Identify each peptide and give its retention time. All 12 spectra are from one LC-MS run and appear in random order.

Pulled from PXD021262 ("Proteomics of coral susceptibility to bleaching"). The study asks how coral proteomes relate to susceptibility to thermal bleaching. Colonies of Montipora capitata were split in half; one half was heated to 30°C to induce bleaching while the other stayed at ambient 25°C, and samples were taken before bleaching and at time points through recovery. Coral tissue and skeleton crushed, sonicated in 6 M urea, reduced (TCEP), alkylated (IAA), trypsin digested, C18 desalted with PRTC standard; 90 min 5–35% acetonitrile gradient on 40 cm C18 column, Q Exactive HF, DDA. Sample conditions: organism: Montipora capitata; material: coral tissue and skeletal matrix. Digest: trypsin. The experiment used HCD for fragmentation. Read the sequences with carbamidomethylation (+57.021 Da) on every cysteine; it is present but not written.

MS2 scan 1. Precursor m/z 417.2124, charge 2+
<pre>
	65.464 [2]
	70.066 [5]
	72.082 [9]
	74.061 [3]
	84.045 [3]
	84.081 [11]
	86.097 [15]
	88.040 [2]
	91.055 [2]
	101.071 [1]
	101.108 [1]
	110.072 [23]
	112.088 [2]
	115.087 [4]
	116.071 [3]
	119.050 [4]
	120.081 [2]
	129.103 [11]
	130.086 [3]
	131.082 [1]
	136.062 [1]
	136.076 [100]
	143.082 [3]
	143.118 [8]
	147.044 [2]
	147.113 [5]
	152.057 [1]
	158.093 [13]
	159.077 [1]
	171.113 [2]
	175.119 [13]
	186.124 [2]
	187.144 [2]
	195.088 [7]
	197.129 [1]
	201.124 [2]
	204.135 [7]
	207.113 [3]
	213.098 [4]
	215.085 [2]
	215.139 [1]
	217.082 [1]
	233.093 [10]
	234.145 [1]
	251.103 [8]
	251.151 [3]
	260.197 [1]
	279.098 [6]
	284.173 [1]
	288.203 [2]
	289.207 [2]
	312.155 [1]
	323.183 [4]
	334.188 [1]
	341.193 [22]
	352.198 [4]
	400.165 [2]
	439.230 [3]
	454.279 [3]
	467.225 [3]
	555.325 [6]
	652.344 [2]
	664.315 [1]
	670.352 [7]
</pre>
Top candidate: YDTIHGK
Est. probability: 0.99
Peak identities: 74.061: T immonium, 84.081: K-NH3 immonium, 86.097: L/I immonium, 88.040: D immonium, 101.108: K immonium, 110.072: H immonium, 129.103: y1-H2O, 130.086: y1-NH3, 136.076: Y immonium, 147.113: y1, 186.124: y2-H2O, 187.144: internal TI-CO, 195.088: internal HG, 197.129: internal TI-H2O, 204.135: y2, 215.139: internal TI, 217.082: internal DT, 251.103: a2, 251.151: internal IH, 279.098: b2, 323.183: y3-H2O, 334.188: internal TIH-H2O, 341.193: y3, 352.198: internal TIH, 454.279: y4, 467.225: internal DTIH, 555.325: y5, 652.344: y6-H2O, 670.352: y6
Retention time: 32.3 min

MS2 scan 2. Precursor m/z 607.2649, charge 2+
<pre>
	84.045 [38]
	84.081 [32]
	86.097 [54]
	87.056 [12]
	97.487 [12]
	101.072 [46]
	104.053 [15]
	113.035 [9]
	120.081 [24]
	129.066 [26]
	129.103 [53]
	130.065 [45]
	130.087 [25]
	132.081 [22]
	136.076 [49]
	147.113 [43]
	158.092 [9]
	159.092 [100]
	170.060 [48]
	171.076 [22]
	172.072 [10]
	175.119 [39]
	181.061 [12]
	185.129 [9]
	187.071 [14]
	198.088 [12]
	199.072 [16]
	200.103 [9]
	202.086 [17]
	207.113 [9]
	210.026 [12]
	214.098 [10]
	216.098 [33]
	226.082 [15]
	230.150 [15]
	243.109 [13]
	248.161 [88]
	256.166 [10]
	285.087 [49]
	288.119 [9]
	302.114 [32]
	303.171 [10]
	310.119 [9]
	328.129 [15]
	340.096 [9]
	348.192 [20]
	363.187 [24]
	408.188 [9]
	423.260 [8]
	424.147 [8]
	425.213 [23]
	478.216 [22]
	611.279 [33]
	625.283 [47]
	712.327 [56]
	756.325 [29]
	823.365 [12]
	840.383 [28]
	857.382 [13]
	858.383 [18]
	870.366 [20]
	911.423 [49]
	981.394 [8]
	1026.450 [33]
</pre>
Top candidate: TNQNMFDDTK
Est. probability: 0.99
Peak identities: 84.045: Q-NH3 immonium, 84.081: K-NH3 immonium, 87.056: N immonium, 101.072: Q immonium, 104.053: M immonium, 120.081: F immonium, 129.103: y1-H2O, 130.087: y1-NH3, 147.113: y1, 198.088: b2-H2O, 199.072: b2-NH3, 216.098: b2, 230.150: y2-H2O, 248.161: y2, 363.187: y3, 478.216: y4, 625.283: y5, 756.325: y6, 870.366: y7, 981.394: y8-NH3
Retention time: 48.0 min

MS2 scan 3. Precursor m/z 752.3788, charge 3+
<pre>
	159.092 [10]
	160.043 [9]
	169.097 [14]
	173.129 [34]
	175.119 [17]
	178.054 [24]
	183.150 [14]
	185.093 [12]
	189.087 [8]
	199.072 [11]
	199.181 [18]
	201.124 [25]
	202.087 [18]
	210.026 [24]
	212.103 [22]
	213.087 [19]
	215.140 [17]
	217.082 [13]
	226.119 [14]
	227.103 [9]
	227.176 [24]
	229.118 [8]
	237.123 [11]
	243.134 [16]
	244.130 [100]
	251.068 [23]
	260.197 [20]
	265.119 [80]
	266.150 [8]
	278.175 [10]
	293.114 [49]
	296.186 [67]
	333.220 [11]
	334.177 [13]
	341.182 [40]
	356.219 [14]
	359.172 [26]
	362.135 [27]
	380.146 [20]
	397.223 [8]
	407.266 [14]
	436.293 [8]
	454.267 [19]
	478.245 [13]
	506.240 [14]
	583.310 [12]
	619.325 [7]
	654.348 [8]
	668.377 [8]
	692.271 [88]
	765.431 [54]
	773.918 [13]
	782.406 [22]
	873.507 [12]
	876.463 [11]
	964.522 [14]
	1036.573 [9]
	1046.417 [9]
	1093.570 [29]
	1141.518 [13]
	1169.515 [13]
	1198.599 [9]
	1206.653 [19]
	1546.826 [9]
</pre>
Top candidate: YESITDPDKIEAQPNFFIK
Est. probability: 0.99
Peak identities: 260.197: y2, 265.119: a2, 293.114: b2, 341.182: internal PDK, 359.172: internal PNF, 362.135: b3-H2O, 380.146: b3, 407.266: y3, 454.267: internal PDKI, 506.240: internal PNFF, 583.310: internal PDKIE, 619.325: internal PNFFI, 654.348: internal PDKIEA, 668.377: y5, 765.431: y6, 773.918: y13++, 876.463: y7-NH3, 964.522: y8, 1093.570: y9, 1206.653: y10, 1546.826: y13
Retention time: 102.8 min

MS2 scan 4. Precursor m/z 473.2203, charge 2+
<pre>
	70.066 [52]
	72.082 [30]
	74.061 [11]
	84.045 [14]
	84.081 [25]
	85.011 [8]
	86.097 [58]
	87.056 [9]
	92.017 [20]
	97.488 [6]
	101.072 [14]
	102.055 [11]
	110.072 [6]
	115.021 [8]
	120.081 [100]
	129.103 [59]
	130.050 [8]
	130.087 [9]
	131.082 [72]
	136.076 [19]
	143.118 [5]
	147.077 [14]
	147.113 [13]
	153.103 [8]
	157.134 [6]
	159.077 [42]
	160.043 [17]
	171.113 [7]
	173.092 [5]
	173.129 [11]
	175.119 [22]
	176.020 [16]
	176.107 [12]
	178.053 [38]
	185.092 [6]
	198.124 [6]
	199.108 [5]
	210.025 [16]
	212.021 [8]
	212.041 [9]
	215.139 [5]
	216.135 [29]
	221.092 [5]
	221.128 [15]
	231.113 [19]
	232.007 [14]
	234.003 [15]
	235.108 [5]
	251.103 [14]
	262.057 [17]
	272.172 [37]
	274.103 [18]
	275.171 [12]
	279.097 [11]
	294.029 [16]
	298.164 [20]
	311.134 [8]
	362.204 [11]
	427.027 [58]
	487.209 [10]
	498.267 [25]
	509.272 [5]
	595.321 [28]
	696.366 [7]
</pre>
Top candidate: SADYFSKQ
Est. probability: 0.99
Peak identities: 84.045: Q-NH3 immonium, 84.081: K-NH3 immonium, 101.072: Q immonium, 120.081: F immonium, 130.050: y1-NH3, 131.082: a2, 136.076: Y immonium, 147.077: y1, 159.077: b2, 274.103: b3, 275.171: y2, 362.204: y3, 509.272: y4
Retention time: 46.2 min

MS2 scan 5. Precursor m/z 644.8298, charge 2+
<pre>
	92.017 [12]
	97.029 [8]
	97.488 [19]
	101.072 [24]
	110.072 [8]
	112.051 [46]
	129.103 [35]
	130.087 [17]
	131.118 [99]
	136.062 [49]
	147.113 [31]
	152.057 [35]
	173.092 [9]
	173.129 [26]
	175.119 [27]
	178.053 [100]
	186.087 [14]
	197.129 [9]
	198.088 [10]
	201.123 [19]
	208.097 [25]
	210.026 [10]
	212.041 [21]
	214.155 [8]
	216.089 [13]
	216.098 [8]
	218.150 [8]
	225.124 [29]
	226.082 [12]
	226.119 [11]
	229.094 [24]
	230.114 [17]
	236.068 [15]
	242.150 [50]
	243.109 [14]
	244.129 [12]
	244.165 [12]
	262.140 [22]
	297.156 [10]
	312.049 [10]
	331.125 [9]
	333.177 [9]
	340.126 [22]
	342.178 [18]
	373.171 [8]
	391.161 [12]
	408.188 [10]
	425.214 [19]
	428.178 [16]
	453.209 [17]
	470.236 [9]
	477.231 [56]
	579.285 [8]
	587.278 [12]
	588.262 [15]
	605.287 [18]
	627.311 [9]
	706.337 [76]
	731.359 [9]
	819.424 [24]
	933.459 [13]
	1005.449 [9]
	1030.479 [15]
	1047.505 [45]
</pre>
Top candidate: LQNNLTQSQDK
Est. probability: 0.99
Peak identities: 101.072: Q immonium, 129.103: y1-H2O, 130.087: y1-NH3, 147.113: y1, 214.155: a2, 225.124: b2-NH3, 242.150: b2, 244.129: y2-H2O, 262.140: y2, 331.125: internal SQD, 342.178: internal NNL, 373.171: y3-NH3, 453.209: b4-NH3, 470.236: b4, 477.231: y4, 579.285: y10-H2O++, 587.278: y5-H2O, 588.262: y5-NH3, 605.287: y5, 706.337: y6, 819.424: y7, 933.459: y8, 1030.479: y9-NH3, 1047.505: y9
Retention time: 35.4 min

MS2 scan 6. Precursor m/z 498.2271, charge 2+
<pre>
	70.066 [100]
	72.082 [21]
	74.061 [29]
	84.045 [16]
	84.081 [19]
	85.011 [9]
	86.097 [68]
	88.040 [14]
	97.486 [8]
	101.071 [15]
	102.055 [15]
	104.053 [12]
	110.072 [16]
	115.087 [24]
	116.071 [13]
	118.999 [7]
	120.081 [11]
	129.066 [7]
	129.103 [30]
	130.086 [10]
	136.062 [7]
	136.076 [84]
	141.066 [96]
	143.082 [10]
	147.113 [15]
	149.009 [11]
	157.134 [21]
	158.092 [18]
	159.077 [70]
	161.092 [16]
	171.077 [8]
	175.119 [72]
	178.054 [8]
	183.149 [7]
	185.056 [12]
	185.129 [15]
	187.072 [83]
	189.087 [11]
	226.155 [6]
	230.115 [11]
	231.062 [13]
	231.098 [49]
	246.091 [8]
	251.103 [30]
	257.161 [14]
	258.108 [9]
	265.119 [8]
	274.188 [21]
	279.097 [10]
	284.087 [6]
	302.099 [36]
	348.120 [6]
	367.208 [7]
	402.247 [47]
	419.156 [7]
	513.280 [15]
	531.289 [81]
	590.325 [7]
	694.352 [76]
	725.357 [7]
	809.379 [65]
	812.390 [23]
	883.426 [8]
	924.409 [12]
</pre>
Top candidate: ADDYEQVR
Est. probability: 0.99
Peak identities: 72.082: V immonium, 84.045: E-H2O immonium, 88.040: D immonium, 101.071: Q immonium, 102.055: E immonium, 136.076: Y immonium, 158.092: y1-NH3, 159.077: a2, 175.119: y1, 187.072: b2, 230.115: internal EQ-CO, 231.062: internal DD, 251.103: internal DY-CO, 257.161: y2-NH3, 258.108: internal EQ, 274.188: y2, 279.097: internal DY, 284.087: b3-H2O, 302.099: b3, 402.247: y3, 513.280: y4-H2O, 531.289: y4, 694.352: y5, 809.379: y6, 924.409: y7
Retention time: 38.0 min

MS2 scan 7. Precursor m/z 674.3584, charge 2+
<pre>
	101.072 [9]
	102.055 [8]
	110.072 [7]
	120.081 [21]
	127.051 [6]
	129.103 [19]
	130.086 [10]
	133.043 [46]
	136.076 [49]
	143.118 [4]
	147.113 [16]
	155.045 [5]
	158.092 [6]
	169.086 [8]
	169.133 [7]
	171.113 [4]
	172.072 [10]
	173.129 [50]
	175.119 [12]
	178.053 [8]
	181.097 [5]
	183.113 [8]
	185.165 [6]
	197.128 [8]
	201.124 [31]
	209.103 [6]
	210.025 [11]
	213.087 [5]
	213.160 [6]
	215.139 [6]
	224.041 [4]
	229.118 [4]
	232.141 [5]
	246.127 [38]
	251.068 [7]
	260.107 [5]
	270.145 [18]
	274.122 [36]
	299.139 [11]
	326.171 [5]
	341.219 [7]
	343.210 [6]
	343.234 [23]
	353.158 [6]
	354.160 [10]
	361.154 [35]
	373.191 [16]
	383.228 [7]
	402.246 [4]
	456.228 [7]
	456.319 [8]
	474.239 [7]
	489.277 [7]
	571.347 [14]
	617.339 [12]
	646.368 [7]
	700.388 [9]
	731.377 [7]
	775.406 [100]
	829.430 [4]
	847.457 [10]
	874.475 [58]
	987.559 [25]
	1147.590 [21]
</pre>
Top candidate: TVCLVTGGASGLGR
Est. probability: 0.99
Peak identities: 133.043: C(cam) immonium, 143.118: internal GL-CO, 158.092: y1-NH3, 171.113: internal GL, 173.129: a2, 175.119: y1, 183.113: b2-H2O, 185.165: internal LV-CO, 201.124: b2, 213.160: internal LV, 232.141: y2, 246.127: internal CL-CO, 260.107: internal VC, 274.122: internal CL, 361.154: b3, 373.191: internal VCL, 402.246: y4, 456.228: b4-H2O, 474.239: b4, 489.277: y5, 617.339: y7, 731.377: b7, 775.406: y9, 874.475: y10, 987.559: y11, 1147.590: y12
Retention time: 62.0 min

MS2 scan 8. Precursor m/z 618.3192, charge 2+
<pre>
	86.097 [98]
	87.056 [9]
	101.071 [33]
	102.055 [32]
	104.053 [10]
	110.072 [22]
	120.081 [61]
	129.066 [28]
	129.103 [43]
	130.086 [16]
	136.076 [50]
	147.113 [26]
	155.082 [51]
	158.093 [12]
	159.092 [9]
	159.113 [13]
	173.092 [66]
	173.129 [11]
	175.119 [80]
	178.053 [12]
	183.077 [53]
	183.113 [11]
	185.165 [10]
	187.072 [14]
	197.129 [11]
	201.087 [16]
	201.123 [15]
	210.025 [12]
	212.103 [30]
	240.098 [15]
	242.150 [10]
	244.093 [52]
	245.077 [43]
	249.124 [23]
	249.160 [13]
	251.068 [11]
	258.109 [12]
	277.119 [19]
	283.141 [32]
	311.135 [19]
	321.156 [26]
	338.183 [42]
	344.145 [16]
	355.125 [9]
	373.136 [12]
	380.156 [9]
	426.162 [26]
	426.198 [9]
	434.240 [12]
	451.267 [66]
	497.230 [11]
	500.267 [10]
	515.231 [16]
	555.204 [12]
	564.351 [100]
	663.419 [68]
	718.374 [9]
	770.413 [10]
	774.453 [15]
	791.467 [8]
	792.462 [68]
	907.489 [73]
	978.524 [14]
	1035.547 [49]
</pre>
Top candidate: EAGADEVILYR
Est. probability: 0.99
Peak identities: 86.097: L/I immonium, 101.071: internal AG-CO, 102.055: a1, 129.066: internal AG, 136.076: Y immonium, 158.093: y1-NH3, 173.092: a2, 175.119: y1, 183.077: b2-H2O, 187.072: internal AD, 201.087: b2, 240.098: b3-H2O, 244.093: internal GAD, 245.077: internal DE, 258.109: b3, 311.135: b4-H2O, 321.156: y2-NH3, 338.183: y2, 344.145: internal DEV, 373.136: internal GADE, 426.162: b5-H2O, 434.240: y3-NH3, 451.267: y3, 555.204: b6-H2O, 564.351: y4, 663.419: y5, 774.453: y6-H2O, 792.462: y6, 907.489: y7, 978.524: y8, 1035.547: y9
Retention time: 65.5 min

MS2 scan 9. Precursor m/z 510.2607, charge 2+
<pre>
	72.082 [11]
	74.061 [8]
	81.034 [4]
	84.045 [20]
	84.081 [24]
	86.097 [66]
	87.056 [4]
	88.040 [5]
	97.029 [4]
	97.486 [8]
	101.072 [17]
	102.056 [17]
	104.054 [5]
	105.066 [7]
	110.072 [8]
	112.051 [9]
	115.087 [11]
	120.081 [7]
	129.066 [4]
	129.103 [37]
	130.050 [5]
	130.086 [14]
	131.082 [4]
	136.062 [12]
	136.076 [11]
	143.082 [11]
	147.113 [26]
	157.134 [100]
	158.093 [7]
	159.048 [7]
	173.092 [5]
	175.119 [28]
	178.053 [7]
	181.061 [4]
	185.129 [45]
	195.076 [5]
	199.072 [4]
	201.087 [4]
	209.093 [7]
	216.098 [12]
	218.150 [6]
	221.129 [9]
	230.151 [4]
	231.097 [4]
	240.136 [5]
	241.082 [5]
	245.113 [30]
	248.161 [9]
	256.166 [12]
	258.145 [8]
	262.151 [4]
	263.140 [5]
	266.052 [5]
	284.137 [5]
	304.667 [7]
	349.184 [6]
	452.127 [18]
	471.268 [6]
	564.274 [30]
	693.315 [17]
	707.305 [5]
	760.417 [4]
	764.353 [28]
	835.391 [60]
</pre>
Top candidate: AIAAESQSSR
Est. probability: 0.99
Peak identities: 84.045: E-H2O immonium, 86.097: L/I immonium, 101.072: Q immonium, 102.056: E immonium, 115.087: internal AA-CO, 143.082: internal AA, 157.134: a2, 158.093: y1-NH3, 173.092: internal AE-CO, 175.119: y1, 185.129: b2, 201.087: internal AE, 216.098: internal SQ, 256.166: b3, 262.151: y2, 349.184: y3, 564.274: y5, 693.315: y6, 764.353: y7, 835.391: y8
Retention time: 26.1 min

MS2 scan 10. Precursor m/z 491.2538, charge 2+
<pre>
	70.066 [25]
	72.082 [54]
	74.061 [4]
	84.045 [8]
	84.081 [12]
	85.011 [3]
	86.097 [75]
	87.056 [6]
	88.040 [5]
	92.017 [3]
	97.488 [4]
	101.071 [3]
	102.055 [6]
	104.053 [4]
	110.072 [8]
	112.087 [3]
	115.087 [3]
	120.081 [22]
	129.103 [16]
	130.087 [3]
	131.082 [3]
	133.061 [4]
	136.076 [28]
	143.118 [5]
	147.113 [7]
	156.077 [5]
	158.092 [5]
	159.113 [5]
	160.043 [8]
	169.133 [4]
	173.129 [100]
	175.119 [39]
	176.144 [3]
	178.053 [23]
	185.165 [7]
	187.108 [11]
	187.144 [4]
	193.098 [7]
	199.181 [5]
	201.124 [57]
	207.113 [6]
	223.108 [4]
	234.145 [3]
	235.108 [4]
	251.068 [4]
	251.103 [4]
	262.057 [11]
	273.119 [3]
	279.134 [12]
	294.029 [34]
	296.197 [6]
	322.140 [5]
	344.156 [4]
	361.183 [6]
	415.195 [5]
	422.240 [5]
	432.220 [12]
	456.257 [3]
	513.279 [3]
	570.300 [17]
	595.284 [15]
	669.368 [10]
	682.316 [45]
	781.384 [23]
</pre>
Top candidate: SLVSYAADR
Est. probability: 0.99
Peak identities: 72.082: V immonium, 86.097: L/I immonium, 88.040: D immonium, 112.087: R-NH3 immonium, 136.076: Y immonium, 158.092: y1-NH3, 159.113: internal VS-CO, 173.129: a2, 175.119: y1, 187.108: internal VS, 201.124: b2, 207.113: internal YA-CO, 223.108: internal SY-CO, 235.108: internal YA, 251.103: internal SY, 273.119: y2-NH3, 322.140: internal SYA, 344.156: y3-NH3, 361.183: y3, 415.195: y4-NH3, 432.220: y4, 595.284: y5, 682.316: y6, 781.384: y7
Retention time: 55.0 min

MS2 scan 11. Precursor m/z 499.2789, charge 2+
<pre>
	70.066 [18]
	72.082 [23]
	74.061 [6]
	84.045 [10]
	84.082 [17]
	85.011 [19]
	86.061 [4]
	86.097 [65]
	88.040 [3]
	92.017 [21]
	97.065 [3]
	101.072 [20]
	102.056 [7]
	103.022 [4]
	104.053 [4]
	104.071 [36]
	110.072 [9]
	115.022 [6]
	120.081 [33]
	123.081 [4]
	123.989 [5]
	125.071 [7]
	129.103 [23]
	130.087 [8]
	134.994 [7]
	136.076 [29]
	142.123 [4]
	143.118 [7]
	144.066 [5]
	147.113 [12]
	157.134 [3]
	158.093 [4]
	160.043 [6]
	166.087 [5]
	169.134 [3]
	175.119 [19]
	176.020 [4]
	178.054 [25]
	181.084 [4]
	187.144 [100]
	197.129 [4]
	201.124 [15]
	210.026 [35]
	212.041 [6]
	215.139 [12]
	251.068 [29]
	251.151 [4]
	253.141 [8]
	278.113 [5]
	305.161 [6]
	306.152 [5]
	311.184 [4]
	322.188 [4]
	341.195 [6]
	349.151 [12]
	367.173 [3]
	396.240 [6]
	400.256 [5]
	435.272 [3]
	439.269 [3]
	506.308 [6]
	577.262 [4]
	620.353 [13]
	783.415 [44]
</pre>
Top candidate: TIYNALFR
Est. probability: 0.99
Peak identities: 74.061: a1, 86.097: L/I immonium, 120.081: F immonium, 136.076: Y immonium, 158.093: y1-NH3, 175.119: y1, 187.144: a2, 197.129: b2-H2O, 215.139: b2, 278.113: internal YN, 305.161: y2-NH3, 322.188: y2, 349.151: internal YNA, 435.272: y3, 506.308: y4, 620.353: y5, 783.415: y6
Retention time: 82.5 min

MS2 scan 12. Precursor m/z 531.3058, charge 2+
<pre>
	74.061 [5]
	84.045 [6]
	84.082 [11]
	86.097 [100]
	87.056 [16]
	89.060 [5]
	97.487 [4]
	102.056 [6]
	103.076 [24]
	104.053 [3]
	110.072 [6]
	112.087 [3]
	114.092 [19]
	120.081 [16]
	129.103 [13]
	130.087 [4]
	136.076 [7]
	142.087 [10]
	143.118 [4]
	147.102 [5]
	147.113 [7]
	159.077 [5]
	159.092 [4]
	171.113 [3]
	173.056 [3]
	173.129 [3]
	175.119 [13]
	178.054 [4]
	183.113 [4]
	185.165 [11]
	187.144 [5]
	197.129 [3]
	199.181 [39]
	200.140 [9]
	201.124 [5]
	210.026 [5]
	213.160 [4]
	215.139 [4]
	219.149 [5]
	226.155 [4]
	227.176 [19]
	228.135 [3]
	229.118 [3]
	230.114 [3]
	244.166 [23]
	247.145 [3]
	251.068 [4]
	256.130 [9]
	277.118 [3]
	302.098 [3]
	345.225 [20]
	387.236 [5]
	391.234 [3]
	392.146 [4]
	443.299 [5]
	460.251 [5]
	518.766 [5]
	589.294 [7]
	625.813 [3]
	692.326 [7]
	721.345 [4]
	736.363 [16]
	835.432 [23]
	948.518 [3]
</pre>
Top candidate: IIVFEDIGR
Est. probability: 0.99
Peak identities: 84.045: E-H2O immonium, 86.097: L/I immonium, 102.056: E immonium, 112.087: R-NH3 immonium, 120.081: F immonium, 143.118: internal IG-CO, 171.113: internal IG, 175.119: y1, 185.165: internal IV-CO, 199.181: a2, 201.124: internal DI-CO, 213.160: internal IV, 219.149: internal VF-CO, 227.176: b2, 229.118: internal DI, 247.145: internal VF, 277.118: internal FE, 345.225: y3, 392.146: internal FED, 460.251: y4, 589.294: y5, 736.363: y6, 835.432: y7, 948.518: y8
Retention time: 80.9 min